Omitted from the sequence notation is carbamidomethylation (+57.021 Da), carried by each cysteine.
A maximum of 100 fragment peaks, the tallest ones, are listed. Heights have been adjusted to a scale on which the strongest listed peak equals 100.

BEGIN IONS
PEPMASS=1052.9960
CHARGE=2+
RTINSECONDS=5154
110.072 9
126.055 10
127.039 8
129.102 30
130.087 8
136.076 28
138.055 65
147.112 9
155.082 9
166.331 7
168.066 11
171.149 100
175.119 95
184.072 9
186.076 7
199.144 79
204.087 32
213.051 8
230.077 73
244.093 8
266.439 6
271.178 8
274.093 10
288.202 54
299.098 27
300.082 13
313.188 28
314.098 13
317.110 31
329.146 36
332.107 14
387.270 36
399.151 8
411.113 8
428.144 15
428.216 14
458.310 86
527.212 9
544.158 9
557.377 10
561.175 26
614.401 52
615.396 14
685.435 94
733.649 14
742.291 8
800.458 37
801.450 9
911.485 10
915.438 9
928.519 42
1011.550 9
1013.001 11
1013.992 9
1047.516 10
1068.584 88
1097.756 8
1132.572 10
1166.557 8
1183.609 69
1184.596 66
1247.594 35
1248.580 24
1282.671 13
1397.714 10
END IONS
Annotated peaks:
y1	175.119
y2	288.202
y3	387.270
y4	458.310
y5	557.377
y6	614.401
y7	685.435
y8	800.458
y9	928.519
y11	1132.572
y12	1247.594
b2	199.144
b3	313.188
b4	428.216
y2-17	271.178
y9-17	911.485
y11-64	1068.584
y12-64	1183.609
y13-64	1282.671
b7-17	742.291
a2	171.149
internal ND	230.077
internal QD	244.093
internal NDS-18	299.098
internal DSE-18	314.098
internal NDS	317.110
internal VND	329.146
internal DSE	332.107
Assignment: VVNDSEDVDGM(ox)QDAGVAVLR 0.99
Calculated mass: 2103.9743 Da; Error: +1.5 ppm; From protein: UDP-glucose:glycoprotein glucosyltransferase 1 (UGGT1, Q9NYU2); Protein positions: 534-553; Organism: Homo sapiens; Precursor neutral mass: 2103.977 Da; Order not fixed by the main ion series: S5-V8, G10-M11

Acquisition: The sample was prepared from Homo sapiens. The sample: material: primary fibroblasts; treatment: interleukin 1-beta; extract: cytoplasmic fraction; method: Q Exactive, data-dependent, label-free. For these spectra the fragmentation method was HCD.